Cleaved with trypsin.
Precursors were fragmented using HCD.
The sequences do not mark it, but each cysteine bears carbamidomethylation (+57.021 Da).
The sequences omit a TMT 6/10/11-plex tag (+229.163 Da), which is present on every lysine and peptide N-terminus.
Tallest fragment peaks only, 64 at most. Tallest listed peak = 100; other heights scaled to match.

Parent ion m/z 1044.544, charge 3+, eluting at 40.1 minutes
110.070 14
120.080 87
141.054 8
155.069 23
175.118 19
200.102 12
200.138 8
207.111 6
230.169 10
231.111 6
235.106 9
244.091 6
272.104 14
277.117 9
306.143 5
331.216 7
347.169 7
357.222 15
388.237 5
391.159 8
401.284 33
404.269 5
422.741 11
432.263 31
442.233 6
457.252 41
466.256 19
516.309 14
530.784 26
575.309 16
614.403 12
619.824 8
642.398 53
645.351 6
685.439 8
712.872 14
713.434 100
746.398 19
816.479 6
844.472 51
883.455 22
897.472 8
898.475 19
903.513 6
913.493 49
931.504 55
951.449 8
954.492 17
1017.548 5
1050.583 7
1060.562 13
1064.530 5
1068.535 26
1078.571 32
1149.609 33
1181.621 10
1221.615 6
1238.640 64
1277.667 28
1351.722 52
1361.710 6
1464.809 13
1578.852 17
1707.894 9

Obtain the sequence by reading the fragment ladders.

For the precursor at m/z 1044.544 in charge state 3+, the neutral mass is 3130.610 Da.

Reading from the C-terminal end, the y series starts at water plus a proton (19.018):
y1 175.118: +156.100 = R
y3 401.284: +226.166 = a mass that would fit L/I + L/I
y4 516.309: +115.025 = D
y5 645.351: +129.042 = E
y6 746.398: +101.047 = T
y7 883.455: +137.057 = H
y8 954.492: +71.037 = A
y9 1068.535: +114.043 = N
y10 1181.621: +113.086 = L/I
y11 1238.640: +57.019 = G
y12 1351.722: +113.082 = L/I
y13 1464.809: +113.087 = L/I
y14 1578.852: +114.043 = N
y15 1707.894: +129.042 = E
Difference between MH+ and the last y ion: 1423.72 = an open gap

b ions, from the N-terminus, starting at a proton (1.007):
b1 331.216: +330.209 = T with the terminal +229.16
b2 432.263: +101.047 = T
b4 642.398: +210.135 = a gap that fits L/I + P (order open)
b5 713.434: +71.036 = A
b6 844.472: +131.038 = M
b7 931.504: +87.032 = S
b8 1078.571: +147.067 = F
b9 1149.609: +71.038 = A
b10 1277.667: +128.058 = Q

Between the cleavages of b 1277.667 and y 1707.894, by the precursor mass: 147.06 = F

That gives TT{210.135}AMSFAQFENLLGLNAHTED{226.166}R; these steps do not settle the rest. L is written for L/I.

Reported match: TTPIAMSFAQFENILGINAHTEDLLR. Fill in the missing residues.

210.135 Da is PI, whose residues add up to 210.137.
226.166 Da is LL, whose residues add up to 226.168.
Its calculated mass is 3130.632 Da, and the precursor gives 3130.610.

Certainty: 99%
Fragment ions:
ion	m/z
imm. H	110.07
imm. F	120.08
y1	175.12
internal AQ	200.10
internal SF-CO	207.11
tag ion	230.17
internal SF	235.11
internal EN	244.09
internal FE	277.12
internal SFA	306.14
b1	331.22
internal FAQ	347.17
internal FEN	391.16
y3	401.28
a2	404.27
b2	432.26
y7++	442.23
y4	516.31
a4	614.40
y11++	619.82
b4	642.40
y5	645.35
a5	685.44
b5	713.43
y6	746.40
a6	816.48
b6	844.47
y7	883.46
a7	903.51
b7-H2O	913.49
b7	931.50
y8	954.49
a8	1050.58
b8-H2O	1060.56
y9	1068.54
b8	1078.57
b9	1149.61
y10	1181.62
y11-NH3	1221.62
y11	1238.64
b10	1277.67
y12	1351.72
y13	1464.81
y14	1578.85
y15	1707.89